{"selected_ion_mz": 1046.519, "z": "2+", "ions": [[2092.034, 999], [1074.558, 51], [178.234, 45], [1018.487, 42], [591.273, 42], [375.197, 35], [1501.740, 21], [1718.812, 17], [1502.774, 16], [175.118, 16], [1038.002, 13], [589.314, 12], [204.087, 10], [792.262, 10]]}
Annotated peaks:
mz,ion
175.118,y1
375.197,y3
591.273,y5
1018.487,y9
589.314,b5
1074.558,b10
1501.740,b14
1038.002,prec-NH3++
2092.034,prec
Possible sequences:
#1 GRVFEVSLADLQADTDAER (0.90)
Modifications: none
Cleavages seen: 5 of 18
Protein's organism: Spodoptera frugiperda

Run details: The study covers Spodoptera frugiperda and Trichoplusia ni. Sample details: strain: High Five; material: cells; extract: tryptic peptides, high pH reversed-phase prefractionated; method: MaxQuant Andromeda peak list, HCD FTMS. The digestion used trypsin. Fragment peaks have been charge-reduced to 1+ wherever their charge could be determined.